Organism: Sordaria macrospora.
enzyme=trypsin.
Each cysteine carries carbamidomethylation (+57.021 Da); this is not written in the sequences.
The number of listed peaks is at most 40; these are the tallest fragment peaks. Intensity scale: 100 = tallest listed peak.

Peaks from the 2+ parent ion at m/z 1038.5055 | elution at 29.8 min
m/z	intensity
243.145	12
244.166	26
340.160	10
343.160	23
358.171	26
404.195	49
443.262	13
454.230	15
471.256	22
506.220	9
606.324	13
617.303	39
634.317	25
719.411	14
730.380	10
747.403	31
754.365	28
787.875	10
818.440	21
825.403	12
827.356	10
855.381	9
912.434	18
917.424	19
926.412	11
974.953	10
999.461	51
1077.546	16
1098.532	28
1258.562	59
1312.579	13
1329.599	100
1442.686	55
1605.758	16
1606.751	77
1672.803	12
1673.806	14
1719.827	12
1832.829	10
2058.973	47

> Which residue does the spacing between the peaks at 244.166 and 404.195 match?
The gap amounts to 160.029; the matching residue is cysteine (C) with carbamidomethylation at residue mass 160.031.

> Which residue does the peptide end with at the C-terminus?
Residue: lysine (K).

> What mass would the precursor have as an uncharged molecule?
The neutral mass is 2074.996 Da, from (m/z − 1.00728) × 2.

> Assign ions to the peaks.
  244.166 y_2 +PK
  404.195 y_3 +C
  617.303 y_5 +NV
  754.365 y_6 +H
  825.403 y_7 +A
  912.434 y_8 +S
  999.461 y_9 +S
  1098.532 y_10 +V
  1258.562 y_11 +C
  1329.599 y_12 +A
  1442.686 y_13 +I
  1605.758 y_14 +Y
  917.424 y_16(2+) +DI
  243.145 b_2 +KN
  358.171 b_3 +D
  471.256 b_4 +I
  634.317 b_5 +Y
  747.403 b_6 +I
  818.440 b_7 +A
  1077.546 b_9 +CV
  1672.803 b_15
  1832.829 b_16 +C
  1312.579 y_12-17
  340.160 b_3-18
  454.230 b_4-17
  730.380 b_6-17
  443.262 a_4
  606.324 a_5
  719.411 a_6
  343.160 int NDI
  506.220 int NDIY
  1673.806 b_15 isotope

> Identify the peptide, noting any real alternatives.
KNDIYIACVSSAHNVCPK - 99%

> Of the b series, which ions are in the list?
b2, b3, b4, b5, b6, b7, b9, b15 and b16.

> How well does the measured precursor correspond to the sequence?
Since the calculated m/z is 1038.5037, the error works out to +1.7 ppm.